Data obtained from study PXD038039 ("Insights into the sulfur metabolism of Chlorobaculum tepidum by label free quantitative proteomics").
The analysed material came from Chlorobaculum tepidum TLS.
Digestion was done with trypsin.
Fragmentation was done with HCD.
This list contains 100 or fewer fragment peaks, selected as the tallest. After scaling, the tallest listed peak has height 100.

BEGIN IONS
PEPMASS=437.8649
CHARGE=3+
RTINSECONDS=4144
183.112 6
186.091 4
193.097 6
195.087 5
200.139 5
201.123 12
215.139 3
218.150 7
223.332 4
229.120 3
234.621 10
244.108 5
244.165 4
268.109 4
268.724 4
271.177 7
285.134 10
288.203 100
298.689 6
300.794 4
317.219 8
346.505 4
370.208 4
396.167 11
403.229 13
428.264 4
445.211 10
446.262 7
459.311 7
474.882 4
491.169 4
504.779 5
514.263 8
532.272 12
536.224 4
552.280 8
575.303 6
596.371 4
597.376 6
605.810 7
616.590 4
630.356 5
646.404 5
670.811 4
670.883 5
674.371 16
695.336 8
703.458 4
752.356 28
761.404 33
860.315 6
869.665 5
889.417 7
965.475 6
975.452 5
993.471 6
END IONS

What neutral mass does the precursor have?
Neutral mass: 1310.573 Da; formula: (m/z − 1.00728) × 3.

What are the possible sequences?
M(ox)QFHGYEDLR (confident)

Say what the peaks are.
y2 at 288.203, y3 at 403.229, y4 at 532.272, y5 at 695.336, y6 at 752.356, y7 at 889.417, y7++ at 445.211, y2-NH3 at 271.177, y4-H2O at 514.263